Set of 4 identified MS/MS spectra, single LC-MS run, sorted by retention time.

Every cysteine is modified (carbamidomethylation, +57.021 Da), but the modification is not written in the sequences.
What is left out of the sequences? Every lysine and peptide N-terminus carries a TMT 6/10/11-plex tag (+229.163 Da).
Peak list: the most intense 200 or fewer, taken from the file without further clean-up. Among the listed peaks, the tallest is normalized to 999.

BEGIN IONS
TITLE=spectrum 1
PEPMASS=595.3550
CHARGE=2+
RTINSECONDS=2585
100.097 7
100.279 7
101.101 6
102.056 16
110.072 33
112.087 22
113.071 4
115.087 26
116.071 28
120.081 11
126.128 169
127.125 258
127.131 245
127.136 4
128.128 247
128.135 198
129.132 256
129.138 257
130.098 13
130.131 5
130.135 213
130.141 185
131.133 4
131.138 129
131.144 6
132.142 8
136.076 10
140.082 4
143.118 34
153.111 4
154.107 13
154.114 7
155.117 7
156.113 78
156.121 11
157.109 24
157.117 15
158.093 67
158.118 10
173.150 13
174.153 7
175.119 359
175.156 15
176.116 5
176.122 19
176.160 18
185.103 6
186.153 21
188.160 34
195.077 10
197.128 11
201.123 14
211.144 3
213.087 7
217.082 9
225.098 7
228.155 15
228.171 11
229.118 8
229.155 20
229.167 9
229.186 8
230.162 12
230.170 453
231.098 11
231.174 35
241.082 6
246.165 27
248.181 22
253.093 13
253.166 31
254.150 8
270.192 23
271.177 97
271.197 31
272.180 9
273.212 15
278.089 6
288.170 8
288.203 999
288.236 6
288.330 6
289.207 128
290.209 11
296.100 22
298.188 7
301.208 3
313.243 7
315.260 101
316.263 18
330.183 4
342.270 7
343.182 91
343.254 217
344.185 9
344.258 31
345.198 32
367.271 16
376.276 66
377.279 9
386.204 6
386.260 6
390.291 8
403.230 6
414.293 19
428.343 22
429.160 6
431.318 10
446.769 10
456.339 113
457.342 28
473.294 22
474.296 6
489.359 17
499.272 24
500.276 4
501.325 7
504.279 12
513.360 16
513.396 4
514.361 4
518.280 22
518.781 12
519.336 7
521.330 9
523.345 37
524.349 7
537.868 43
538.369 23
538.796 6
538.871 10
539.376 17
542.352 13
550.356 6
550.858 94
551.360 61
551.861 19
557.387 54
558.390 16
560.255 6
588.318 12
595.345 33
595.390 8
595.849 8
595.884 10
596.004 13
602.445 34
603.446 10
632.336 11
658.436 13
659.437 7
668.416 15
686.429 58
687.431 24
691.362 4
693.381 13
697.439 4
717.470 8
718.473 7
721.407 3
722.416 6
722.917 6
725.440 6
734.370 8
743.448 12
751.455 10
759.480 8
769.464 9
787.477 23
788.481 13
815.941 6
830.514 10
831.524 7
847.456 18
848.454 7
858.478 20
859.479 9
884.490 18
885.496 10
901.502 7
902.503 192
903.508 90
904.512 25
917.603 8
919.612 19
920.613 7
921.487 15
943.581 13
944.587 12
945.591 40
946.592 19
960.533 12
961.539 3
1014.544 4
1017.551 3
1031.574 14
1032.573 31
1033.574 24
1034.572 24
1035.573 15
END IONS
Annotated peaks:
ion	m/z
y1 +R	175.119
y2 +I	288.203
y3 +D	403.230
y4 +T	504.279
y6 +TE	734.370
y7 +L	847.456
b1 +L	343.254
b2 +L	456.339
b3 +T	557.387
b4 +E	686.429
b5 +T	787.477
b6 +D	902.503
y1-H2O	157.109
y1-NH3	158.093
y2-H2O	270.192
y2-NH3	271.177
y3-NH3	386.204
b4-H2O	668.416
b5-H2O	769.464
b6-H2O	884.490
a1	315.260
a2	428.343
a4	658.436
a5	759.480
DI-CO internal	201.123
TE-H2O internal	213.087
TD internal	217.082
DI internal	229.118
TE internal	231.098
Imm-E	102.056
Imm-R-NH3	112.087
intact tag	230.170
reporter	126.128
reporter	127.125
reporter	127.131
reporter	127.136
reporter	128.128
reporter	128.135
reporter	129.132
reporter	129.138
reporter	130.131
reporter	130.135
reporter	130.141
reporter	131.133
reporter	131.138
reporter	131.144
reporter 13C	132.142
y1 13C	176.122
intact tag 13C	231.174
y2-NH3 13C	272.180
y2 13C	289.207
y2 13C2	290.209
a1 13C	316.263
b1 13C	344.258
b2 13C	457.342
b3 13C	558.390
a4 13C	659.437
b4 13C	687.431
b5 13C	788.481
y7 13C	848.454
b6-H2O 13C	885.496
b6 13C	903.508
b6 13C2	904.512
Hits:
* LLTETDIR (confident, 99%)
PTMs: only the fixed ones
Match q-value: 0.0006
Source protein: Sialoadhesin (Siglec1, Q62230)

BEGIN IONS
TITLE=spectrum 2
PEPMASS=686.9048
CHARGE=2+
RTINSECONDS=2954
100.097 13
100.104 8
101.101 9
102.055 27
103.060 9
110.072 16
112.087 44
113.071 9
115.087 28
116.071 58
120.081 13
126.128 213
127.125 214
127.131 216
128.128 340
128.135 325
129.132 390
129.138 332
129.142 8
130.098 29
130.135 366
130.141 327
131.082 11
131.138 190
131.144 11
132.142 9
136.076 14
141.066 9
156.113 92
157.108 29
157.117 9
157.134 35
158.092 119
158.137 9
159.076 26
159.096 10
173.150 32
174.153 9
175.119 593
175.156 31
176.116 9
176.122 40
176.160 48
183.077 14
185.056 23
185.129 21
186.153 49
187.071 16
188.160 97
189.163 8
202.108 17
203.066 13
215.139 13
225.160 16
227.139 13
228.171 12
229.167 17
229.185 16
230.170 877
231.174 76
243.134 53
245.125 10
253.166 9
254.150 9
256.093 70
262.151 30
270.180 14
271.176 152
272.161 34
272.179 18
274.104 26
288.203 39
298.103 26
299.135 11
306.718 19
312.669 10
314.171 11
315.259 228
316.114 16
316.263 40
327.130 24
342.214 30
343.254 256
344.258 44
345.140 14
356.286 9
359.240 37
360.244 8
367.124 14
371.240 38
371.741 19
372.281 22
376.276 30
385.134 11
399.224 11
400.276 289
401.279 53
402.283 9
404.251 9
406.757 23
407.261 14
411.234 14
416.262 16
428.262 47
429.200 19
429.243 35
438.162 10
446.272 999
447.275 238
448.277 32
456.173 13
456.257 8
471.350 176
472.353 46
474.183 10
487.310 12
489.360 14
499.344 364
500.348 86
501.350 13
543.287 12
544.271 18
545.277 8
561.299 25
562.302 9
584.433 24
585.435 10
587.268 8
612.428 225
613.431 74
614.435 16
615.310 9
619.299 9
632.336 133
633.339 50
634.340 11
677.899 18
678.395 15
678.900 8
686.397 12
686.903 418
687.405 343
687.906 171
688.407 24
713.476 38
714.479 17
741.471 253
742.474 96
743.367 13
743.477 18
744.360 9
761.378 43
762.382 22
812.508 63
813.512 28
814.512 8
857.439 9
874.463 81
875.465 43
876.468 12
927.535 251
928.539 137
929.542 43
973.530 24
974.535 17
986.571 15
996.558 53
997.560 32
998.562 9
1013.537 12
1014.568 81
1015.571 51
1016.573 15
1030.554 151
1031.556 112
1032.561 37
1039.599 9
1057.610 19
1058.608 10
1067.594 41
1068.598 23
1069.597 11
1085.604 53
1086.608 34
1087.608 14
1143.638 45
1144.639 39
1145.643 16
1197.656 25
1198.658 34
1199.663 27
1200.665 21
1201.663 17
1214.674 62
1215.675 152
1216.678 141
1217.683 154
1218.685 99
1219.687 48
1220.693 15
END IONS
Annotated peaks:
ion	m/z
y1 +R	175.119
y2 +I	288.203
y3 +A	359.240
y4 +S	446.272
y5 +D	561.299
y6 +A	632.336
y7 +E	761.378
y8 +L	874.463
y9 +V	973.530
y10 +G	1030.554
b1 +L	343.254
b2 +G	400.276
b3 +V	499.344
b4 +L	612.428
b5 +E	741.471
b6 +A	812.508
b7 +D	927.535
b8 +S	1014.568
b9 +A	1085.604
y1-H2O	157.108
y1-NH3	158.092
y2-NH3	271.176
y3-NH3	342.214
y4-H2O	428.262
y4-NH3	429.243
y5-H2O	543.287
y5-NH3	544.271
y6-NH3	615.310
y7-H2O	743.367
y8-NH3	857.439
b8-H2O	996.558
b9-H2O	1067.594
a1	315.259
a2	372.281
a3	471.350
a4	584.433
a5	713.476
a8	986.571
a9	1057.610
precursor-H2O++	677.899
precursor++	686.903
SA-CO internal	131.082
SA-H2O internal	141.066
AI-CO internal	157.134
SA internal	159.076
DS-H2O internal	185.056
AI internal	185.129
AD internal	187.071
DS internal	203.066
LE-CO internal	215.139
LE internal	243.134
SAI-H2O internal	254.150
ADS-H2O internal	256.093
GVL internal	270.180
SAI internal	272.161
ADS internal	274.104
EAD-H2O internal	298.103
LEA internal	314.171
EAD internal	316.114
ADSA internal	345.140
GVLE internal	399.224
LEAD internal	429.200
Imm-E	102.055
Imm-R-NH3	112.087
intact tag	230.170
reporter	126.128
reporter	127.125
reporter	127.131
reporter	128.128
reporter	128.135
reporter	129.132
reporter	129.138
reporter	129.142
reporter	130.135
reporter	130.141
reporter	131.138
reporter	131.144
reporter 13C	132.142
AI-CO internal 13C	158.137
y1-NH3 13C	159.096
y1 13C	176.122
intact tag 13C	231.174
y2-NH3 13C	272.179
a1 13C	316.263
b1 13C	344.258
y3 13C	360.244
b2 13C	401.279
b2 13C2	402.283
y4 13C	447.275
y4 13C2	448.277
a3 13C	472.353
b3 13C	500.348
b3 13C2	501.350
y5-NH3 13C	545.277
y5 13C	562.302
a4 13C	585.435
b4 13C	613.431
b4 13C2	614.435
y6 13C	633.339
y6 13C2	634.340
precursor-H2O++ 13C	678.395
precursor-H2O++ 13C2	678.900
precursor++ 13C	687.405
precursor++ 13C2	687.906
precursor++ 13C3	688.407
a5 13C	714.479
b5 13C	742.474
b5 13C2	743.477
y7 13C	762.382
b6 13C	813.512
b6 13C2	814.512
y8 13C	875.465
y8 13C2	876.468
b7 13C	928.539
b7 13C2	929.542
y9 13C	974.535
b8-H2O 13C	997.560
b8-H2O 13C2	998.562
b8 13C	1015.571
b8 13C2	1016.573
y10 13C	1031.556
y10 13C2	1032.561
a9 13C	1058.608
b9-H2O 13C	1068.598
b9-H2O 13C2	1069.597
b9 13C	1086.608
b9 13C2	1087.608
Hits:
* LGVLEADSAIR (confident, 99%)
PTMs: only the fixed ones
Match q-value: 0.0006
Source protein: UPF0696 protein C11orf68 homolog (Bles03, Q8VD62)

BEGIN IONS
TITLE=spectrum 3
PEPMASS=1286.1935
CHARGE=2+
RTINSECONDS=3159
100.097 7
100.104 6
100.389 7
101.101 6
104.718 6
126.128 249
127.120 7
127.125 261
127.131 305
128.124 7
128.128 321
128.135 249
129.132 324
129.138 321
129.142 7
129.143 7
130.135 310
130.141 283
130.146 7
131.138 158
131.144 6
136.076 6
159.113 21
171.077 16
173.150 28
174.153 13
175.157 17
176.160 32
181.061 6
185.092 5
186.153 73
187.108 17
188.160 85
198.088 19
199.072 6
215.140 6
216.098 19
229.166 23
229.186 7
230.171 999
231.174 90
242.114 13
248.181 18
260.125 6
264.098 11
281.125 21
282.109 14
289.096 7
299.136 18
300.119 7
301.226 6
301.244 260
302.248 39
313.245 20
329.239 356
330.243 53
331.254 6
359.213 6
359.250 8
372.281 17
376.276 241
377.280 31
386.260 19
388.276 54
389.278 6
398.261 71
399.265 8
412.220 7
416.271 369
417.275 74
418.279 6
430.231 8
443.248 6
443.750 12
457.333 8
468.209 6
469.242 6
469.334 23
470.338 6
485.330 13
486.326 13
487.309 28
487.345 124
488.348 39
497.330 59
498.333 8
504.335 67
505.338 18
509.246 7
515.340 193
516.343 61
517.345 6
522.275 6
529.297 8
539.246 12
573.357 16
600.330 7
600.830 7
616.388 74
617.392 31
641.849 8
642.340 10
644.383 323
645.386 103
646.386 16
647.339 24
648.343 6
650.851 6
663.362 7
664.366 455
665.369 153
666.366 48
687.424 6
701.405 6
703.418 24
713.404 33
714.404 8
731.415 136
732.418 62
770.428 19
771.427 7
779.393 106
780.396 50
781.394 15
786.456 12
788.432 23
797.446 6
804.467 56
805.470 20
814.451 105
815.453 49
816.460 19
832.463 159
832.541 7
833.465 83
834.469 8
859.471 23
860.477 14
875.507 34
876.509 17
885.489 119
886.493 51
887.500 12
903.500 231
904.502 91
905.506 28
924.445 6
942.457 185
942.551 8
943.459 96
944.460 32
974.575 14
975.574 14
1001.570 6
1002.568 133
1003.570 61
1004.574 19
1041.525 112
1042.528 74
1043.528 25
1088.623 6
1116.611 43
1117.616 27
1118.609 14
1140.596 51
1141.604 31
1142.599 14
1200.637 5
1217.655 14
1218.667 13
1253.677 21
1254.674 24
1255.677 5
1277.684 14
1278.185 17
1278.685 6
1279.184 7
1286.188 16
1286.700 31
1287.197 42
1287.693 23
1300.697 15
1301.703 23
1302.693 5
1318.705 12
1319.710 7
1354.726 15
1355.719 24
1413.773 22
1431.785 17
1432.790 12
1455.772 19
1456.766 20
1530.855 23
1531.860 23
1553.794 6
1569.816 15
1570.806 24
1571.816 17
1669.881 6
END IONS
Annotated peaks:
ion	m/z
y1 +K	376.276
y2 +Q	504.335
y3 +C	664.366
y4 +D	779.393
y5 +Y	942.457
y6 +V	1041.525
y7 +V	1140.596
y8 +L	1253.677
y9 +T	1354.726
y10 +T	1455.772
y11 +N	1569.816
b1 +V	329.239
b2 +S	416.271
b3 +V	515.340
b4 +E	644.383
b5 +S	731.415
b6 +T	832.463
b7 +A	903.500
b8 +V	1002.568
b9 +N	1116.611
b10 +T	1217.655
b11 +T	1318.705
b12 +L	1431.785
b13 +V	1530.855
y1-NH3	359.250
y2-H2O	486.326
y2-NH3	487.309
y3-NH3	647.339
y5-H2O	924.445
b2-H2O	398.261
b3-H2O	497.330
b5-H2O	713.404
b6-H2O	814.451
b7-H2O	885.489
b10-NH3	1200.637
b11-H2O	1300.697
b12-H2O	1413.773
a1	301.244
a2	388.276
a3	487.345
a4	616.388
a5	703.418
a6	804.467
a7	875.507
a8	974.575
a9	1088.623
precursor-NH3++	1277.684
precursor++	1286.188
SV-CO internal	159.113
SV internal	187.108
NT-H2O internal	198.088
TL internal	215.140
NT internal	216.098
STA-H2O internal	242.114
STA internal	260.125
CQ internal	289.096
NTTL internal	430.231
Imm-Y	136.076
intact tag	230.171
reporter	126.128
reporter	127.120
reporter	127.125
reporter	127.131
reporter	128.124
reporter	128.128
reporter	128.135
reporter	129.132
reporter	129.138
reporter	129.142
reporter	129.143
reporter	130.135
reporter	130.141
reporter	130.146
reporter	131.138
reporter	131.144
intact tag 13C	231.174
a1 13C	302.248
b1 13C	330.243
y1 13C	377.280
a2 13C	389.278
b2-H2O 13C	399.265
b2 13C	417.275
b2 13C2	418.279
a3 13C	488.348
b3-H2O 13C	498.333
y2 13C	505.338
b3 13C	516.343
b3 13C2	517.345
a4 13C	617.392
b4 13C	645.386
b4 13C2	646.386
y3-NH3 13C	648.343
y3 13C	665.369
b5-H2O 13C	714.404
b5 13C	732.418
y4 13C	780.396
y4 13C2	781.394
a6 13C	805.470
b6-H2O 13C	815.453
b6-H2O 13C2	816.460
b6 13C	833.465
b6 13C2	834.469
a7 13C	876.509
b7-H2O 13C	886.493
b7-H2O 13C2	887.500
b7 13C	904.502
b7 13C2	905.506
y5 13C	943.459
y5 13C2	944.460
a8 13C	975.574
b8 13C	1003.570
b8 13C2	1004.574
y6 13C	1042.528
y6 13C2	1043.528
b9 13C	1117.616
b9 13C2	1118.609
y7 13C	1141.604
y7 13C2	1142.599
b10 13C	1218.667
y8 13C	1254.674
y8 13C2	1255.677
precursor-NH3++ 13C	1278.185
precursor-NH3++ 13C2	1278.685
precursor-NH3++ 13C3	1279.184
precursor++ 13C	1286.700
precursor++ 13C2	1287.197
precursor++ 13C3	1287.693
b11-H2O 13C	1301.703
b11 13C	1319.710
y9 13C	1355.719
b12 13C	1432.790
y10 13C	1456.766
b13 13C	1531.860
Hits:
* VSVESTAVNTTLVVYDCQK (confident, 99%)
PTMs: only the fixed ones
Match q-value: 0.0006
Source protein: Titin (Ttn, A2ASS6)

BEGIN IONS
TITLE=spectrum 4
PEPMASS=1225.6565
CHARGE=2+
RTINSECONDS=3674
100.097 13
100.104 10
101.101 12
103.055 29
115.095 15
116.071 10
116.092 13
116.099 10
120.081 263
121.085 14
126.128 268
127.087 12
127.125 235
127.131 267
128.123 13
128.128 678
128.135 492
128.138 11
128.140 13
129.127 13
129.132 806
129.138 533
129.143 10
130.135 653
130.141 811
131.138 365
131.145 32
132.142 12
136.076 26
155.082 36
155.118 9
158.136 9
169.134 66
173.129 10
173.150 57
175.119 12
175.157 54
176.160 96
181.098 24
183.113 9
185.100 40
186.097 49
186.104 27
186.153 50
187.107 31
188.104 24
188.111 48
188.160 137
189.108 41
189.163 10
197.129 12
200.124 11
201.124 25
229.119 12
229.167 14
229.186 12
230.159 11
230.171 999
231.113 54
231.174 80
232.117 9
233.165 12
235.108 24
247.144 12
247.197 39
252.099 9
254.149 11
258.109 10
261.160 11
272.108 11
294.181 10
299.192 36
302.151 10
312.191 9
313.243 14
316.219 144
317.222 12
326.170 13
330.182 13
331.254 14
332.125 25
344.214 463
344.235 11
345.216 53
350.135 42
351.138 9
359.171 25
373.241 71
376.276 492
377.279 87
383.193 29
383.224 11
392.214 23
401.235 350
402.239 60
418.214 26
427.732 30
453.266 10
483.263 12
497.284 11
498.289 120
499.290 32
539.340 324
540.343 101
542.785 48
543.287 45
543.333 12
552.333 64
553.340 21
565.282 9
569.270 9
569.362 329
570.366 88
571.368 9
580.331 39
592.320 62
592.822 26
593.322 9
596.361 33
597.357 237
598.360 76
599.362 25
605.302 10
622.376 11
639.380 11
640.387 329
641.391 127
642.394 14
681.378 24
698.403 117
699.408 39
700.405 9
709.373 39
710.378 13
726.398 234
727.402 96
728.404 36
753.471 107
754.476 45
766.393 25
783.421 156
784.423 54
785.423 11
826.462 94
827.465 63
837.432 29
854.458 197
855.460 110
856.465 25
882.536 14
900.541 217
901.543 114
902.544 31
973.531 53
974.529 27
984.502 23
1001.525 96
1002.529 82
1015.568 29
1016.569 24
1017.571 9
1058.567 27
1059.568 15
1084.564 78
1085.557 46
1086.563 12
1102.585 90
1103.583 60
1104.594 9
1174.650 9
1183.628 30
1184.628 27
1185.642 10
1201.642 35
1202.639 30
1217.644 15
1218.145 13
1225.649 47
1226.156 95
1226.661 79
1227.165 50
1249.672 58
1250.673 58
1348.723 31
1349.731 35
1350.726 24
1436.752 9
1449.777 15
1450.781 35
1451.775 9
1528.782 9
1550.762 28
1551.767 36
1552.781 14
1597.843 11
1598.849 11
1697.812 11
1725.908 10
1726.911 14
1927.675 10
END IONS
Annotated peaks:
ion	m/z
y1 +K	376.276
y2 +Y	539.340
y3 +T	640.387
y4 +L	753.471
y5 +F	900.541
y6 +D	1015.568
y8 +FS	1249.672
y10 +TV	1449.777
b1 +N	344.214
b2 +G	401.235
b3 +P	498.289
b4 +V	597.357
b5 +E	726.398
b6 +G	783.421
b7 +A	854.458
b8 +F	1001.525
b9 +T	1102.585
b10 +V	1201.642
b11 +F	1348.723
b13 +SD	1550.762
y3-H2O	622.376
y5-H2O	882.536
b2-H2O	383.224
b4-NH3	580.331
b5-NH3	709.373
b6-NH3	766.393
b7-NH3	837.432
b8-NH3	984.502
b9-H2O	1084.564
b10-H2O	1183.628
a1	316.219
a2	373.241
a4	569.362
a5	698.403
a7	826.462
a8	973.531
precursor++	1225.649
GP-CO internal	127.087
GP internal	155.082
PV-CO internal	169.134
TV-CO internal	173.129
TV-H2O internal	183.113
PV internal	197.129
TV internal	201.124
VE internal	229.119
FL-CO internal	233.165
FS internal	235.108
VF internal	247.144
GPV internal	254.149
EGA internal	258.109
FL internal	261.160
PVE internal	326.170
FSD-H2O internal	332.125
FSD internal	350.135
GPVE internal	383.193
Imm-F	120.081
Imm-Y	136.076
intact tag	230.171
reporter	126.128
reporter	127.125
reporter	127.131
reporter	128.123
reporter	128.128
reporter	128.135
reporter	128.138
reporter	128.140
reporter	129.127
reporter	129.132
reporter	129.138
reporter	129.143
reporter	130.135
reporter	130.141
reporter	131.138
reporter	131.145
Imm-F 13C	121.085
reporter 13C	132.142
intact tag 13C	231.174
a1 13C	317.222
b1 13C	345.216
FSD internal 13C	351.138
y1 13C	377.279
b2 13C	402.239
b3 13C	499.290
y2 13C	540.343
a4 13C	570.366
a4 13C2	571.368
b4 13C	598.360
b4 13C2	599.362
y3 13C	641.391
y3 13C2	642.394
a5 13C	699.408
a5 13C2	700.405
b5-NH3 13C	710.378
b5 13C	727.402
b5 13C2	728.404
y4 13C	754.476
b6 13C	784.423
b6 13C2	785.423
a7 13C	827.465
b7 13C	855.460
b7 13C2	856.465
y5 13C	901.543
y5 13C2	902.544
a8 13C	974.529
b8 13C	1002.529
y6 13C	1016.569
y6 13C2	1017.571
b9 13C	1103.583
b9 13C2	1104.594
b10-H2O 13C	1184.628
b10 13C	1202.639
precursor++ 13C	1226.156
precursor++ 13C2	1226.661
precursor++ 13C3	1227.165
y8 13C	1250.673
b11 13C	1349.731
b11 13C2	1350.726
b13 13C	1551.767
b13 13C2	1552.781
Hits:
* NGPVEGAFTVFSDFLTYK (confident, 99%)
PTMs: only the fixed ones
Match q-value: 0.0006
Source protein: Cathepsin B (Ctsb, P10605)

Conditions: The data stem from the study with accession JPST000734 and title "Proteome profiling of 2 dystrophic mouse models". In terms of species, the sample is from Mus musculus. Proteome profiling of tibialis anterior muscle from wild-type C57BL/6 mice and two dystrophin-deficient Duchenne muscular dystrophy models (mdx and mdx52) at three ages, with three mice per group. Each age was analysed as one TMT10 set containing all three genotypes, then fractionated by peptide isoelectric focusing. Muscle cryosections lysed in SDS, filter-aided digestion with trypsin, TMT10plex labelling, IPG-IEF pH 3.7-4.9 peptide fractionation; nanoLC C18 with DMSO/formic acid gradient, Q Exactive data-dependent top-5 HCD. Recorded for this sample: strain: C57BL/6 background; material: tibialis anterior muscle; health: mixed: healthy and Duchenne muscular dystrophy models; time: 16 weeks of age; multiplexed genotypes: wild type, mdx, mdx52 (3 mice each); fraction: IEF fraction 38. The proteins were cleaved with trypsin. Tandem mass spectra were obtained on Q Exactive by means of HCD fragmentation.